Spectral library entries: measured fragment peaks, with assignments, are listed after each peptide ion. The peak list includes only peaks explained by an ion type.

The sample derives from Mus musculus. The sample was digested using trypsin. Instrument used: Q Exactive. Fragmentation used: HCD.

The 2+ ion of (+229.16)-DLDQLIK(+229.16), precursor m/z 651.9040
230.170:10000 tag ion
345.197:1989 b1+
376.276:5034 y1+
430.286:385 a2+
458.281:598 b2+
489.359:778 y2+
545.315:464 a3+
573.308:3682 b3+
643.393:431 prec-NH3++
701.365:906 b4+
713.481:237 y4-NH3+
730.503:498 y4+
814.451:546 b5+
927.530:254 b6+
Estimated confidence: 98%

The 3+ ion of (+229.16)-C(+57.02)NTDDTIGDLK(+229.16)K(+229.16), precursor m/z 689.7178
230.171:10000 tag ion
362.206:1109 a1+
376.276:3318 y1+
390.201:1262 b1+
423.813:6289 y3++
471.349:368 internal LK(+229.16)
476.250:260 a2+
481.327:288 y4++
504.245:950 b2+
509.838:950 y5++
566.379:284 y6++
577.299:299 a3+
605.293:445 b3+
616.904:1879 y7++
674.421:648 y8++
684.047:353 prec-NH3+++
720.319:1885 b4+
733.534:428 y2+
835.347:3079 b5+
839.475:284 y11++
846.440:329 b11++
846.618:837 y3+
936.395:861 b6+
1018.667:1013 y5+
1221.530:1007 b9+
Estimated confidence: 99%